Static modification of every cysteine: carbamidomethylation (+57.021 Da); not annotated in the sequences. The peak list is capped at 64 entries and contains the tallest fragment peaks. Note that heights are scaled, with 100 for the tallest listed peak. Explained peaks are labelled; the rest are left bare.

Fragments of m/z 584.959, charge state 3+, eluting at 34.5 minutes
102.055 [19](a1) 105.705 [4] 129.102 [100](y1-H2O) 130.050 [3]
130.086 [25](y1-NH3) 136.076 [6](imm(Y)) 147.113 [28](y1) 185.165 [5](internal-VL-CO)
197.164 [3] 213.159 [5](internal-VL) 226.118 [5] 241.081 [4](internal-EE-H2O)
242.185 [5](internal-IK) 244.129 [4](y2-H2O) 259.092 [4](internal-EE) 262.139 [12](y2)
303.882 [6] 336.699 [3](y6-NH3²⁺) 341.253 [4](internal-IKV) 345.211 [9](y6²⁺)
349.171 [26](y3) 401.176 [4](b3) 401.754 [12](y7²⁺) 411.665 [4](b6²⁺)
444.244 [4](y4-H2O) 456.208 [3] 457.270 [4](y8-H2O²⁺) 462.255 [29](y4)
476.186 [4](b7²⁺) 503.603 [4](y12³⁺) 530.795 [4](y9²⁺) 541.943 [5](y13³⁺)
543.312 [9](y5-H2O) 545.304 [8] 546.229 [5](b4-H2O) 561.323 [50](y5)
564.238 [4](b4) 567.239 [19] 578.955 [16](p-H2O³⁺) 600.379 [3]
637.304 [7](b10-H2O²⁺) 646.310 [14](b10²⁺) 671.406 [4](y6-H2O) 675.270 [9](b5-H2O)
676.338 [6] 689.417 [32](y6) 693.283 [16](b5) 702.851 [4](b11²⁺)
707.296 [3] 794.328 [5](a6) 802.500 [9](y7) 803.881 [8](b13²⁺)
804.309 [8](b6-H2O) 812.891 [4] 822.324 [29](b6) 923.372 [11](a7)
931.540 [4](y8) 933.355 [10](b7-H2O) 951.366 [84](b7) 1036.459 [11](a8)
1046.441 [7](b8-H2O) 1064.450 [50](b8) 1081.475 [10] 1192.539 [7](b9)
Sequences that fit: {"EDRYEEEIKVLSDK": "near certain"}
Molecular formula: C75H121N19O29; Monoisotopic mass: 1751.8578 Da; Matched intensity: 91%; Cleavages seen: 13 of 13; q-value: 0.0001; From protein: Tropomyosin alpha-1 chain (TPM1, P09493); Position in protein: 218-231; Species: Homo sapiens; Measured neutral mass: 1751.855 Da; Residues the ladder does not order: none

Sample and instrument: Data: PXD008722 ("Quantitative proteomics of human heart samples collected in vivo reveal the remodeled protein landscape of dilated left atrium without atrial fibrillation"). Source species: Homo sapiens. Conditions of this sample: material: right atrium biopsy; clinical group: mitral valve regurgitation; fraction: 12. For digestion, trypsin was used. Note that the data were acquired on Q Exactive with HCD fragmentation.